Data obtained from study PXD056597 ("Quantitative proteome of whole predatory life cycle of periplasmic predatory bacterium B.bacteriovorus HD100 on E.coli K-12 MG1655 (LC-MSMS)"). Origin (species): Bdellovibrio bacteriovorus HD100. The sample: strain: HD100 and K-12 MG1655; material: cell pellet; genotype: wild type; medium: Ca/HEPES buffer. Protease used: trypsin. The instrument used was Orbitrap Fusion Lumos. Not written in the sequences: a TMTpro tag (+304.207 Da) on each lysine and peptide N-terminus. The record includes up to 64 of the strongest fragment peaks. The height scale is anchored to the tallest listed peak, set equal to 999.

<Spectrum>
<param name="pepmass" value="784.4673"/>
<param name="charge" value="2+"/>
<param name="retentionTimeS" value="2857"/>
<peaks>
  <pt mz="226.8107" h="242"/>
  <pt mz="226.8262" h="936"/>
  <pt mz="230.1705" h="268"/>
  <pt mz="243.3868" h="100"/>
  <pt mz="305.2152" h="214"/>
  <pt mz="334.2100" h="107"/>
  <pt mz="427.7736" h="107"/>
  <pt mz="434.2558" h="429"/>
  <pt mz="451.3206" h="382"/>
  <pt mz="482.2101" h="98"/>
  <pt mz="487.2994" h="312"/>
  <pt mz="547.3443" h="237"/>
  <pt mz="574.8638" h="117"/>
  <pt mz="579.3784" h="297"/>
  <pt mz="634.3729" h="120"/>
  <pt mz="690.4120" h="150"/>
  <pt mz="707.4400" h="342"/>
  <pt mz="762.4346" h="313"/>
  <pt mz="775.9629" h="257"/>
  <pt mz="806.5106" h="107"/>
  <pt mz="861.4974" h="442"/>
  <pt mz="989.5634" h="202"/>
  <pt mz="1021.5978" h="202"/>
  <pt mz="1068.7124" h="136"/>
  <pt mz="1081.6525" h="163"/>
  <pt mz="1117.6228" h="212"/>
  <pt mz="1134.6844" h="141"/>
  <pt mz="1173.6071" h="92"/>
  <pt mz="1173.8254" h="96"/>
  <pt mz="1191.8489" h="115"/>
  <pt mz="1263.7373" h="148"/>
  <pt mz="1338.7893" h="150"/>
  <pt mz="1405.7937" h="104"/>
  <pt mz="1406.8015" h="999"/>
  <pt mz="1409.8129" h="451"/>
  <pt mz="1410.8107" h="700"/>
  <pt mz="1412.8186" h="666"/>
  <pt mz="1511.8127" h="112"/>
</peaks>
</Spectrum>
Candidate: ELSQVQQK (confidence 0.99)
Formula: C56[13C]14H120N14[15N]4O21; Precursor mass error: -1.7 ppm; Intensity explained: 39%; Taxon: Bdellovibrio bacteriovorus; Measured neutral mass: 1566.920 Da; Order not fixed by the main ion series: none
Assigned peaks:
305.2152: intact tag
434.2558: b1+
451.3206: y1+
547.3443: b2+
579.3784: y2+
634.3729: b3+
690.4120: y3-NH3+
707.4400: y3+
762.4346: b4+
775.9629: parent-NH3++
806.5106: y4+
861.4974: b5+
989.5634: b6+
1021.5978: y6+
1117.6228: b7+
1134.6844: y7+